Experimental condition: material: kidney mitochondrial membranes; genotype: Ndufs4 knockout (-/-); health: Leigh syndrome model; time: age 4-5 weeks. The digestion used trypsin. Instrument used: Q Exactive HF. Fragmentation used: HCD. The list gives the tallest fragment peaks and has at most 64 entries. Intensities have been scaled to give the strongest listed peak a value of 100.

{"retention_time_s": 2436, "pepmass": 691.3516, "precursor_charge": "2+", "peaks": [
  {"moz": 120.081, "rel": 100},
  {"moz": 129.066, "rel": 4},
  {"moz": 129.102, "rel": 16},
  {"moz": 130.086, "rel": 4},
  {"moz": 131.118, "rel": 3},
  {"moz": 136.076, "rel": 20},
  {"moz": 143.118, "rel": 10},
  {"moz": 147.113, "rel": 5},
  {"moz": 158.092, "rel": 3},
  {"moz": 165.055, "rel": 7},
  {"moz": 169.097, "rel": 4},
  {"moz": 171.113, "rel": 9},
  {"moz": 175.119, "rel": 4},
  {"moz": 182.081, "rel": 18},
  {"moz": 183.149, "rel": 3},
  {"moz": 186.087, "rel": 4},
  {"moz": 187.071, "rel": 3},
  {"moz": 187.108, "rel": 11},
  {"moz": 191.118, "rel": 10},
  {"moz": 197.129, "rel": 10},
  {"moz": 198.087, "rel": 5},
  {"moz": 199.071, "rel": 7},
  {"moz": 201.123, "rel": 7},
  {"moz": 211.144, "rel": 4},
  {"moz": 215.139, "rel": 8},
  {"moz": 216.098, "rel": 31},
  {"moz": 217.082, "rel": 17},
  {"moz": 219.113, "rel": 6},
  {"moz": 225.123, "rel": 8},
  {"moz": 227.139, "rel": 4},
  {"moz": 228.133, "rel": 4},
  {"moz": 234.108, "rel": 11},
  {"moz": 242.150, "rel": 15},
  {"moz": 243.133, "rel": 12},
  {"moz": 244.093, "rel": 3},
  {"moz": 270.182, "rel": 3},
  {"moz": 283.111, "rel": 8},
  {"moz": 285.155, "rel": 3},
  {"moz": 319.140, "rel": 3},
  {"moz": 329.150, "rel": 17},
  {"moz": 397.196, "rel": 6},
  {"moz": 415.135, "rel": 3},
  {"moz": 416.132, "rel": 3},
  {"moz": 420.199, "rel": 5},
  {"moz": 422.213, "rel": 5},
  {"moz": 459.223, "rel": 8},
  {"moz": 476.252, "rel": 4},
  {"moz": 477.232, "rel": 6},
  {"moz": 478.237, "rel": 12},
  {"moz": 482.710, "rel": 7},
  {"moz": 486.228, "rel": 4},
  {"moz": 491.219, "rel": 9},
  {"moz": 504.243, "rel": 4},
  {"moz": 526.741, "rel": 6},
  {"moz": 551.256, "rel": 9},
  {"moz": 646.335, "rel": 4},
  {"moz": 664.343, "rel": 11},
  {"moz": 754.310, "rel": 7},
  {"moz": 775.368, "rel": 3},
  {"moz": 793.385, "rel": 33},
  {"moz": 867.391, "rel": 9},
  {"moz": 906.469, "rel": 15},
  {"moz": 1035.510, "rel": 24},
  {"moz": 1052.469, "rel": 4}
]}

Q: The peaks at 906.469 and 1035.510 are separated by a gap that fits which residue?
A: Gap of 129.041 observed, consistent with residue mass 129.043 for glutamate (E).

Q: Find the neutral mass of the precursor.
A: 1380.689 Da, i.e. (m/z − 1.00728) × 2.

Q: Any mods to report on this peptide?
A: None to report.

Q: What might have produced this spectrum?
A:
* HGVQELEIELQS - 99%

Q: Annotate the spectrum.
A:
y2-H2O: 216.098
y2-NH3: 217.082
y2: 234.108
int(GVQ): 285.155
b7++: 397.196
b4: 422.213
b5: 551.256
b6-H2O: 646.335
b6: 664.343
b7-H2O: 775.368
b7: 793.385
b8: 906.469
b9: 1035.510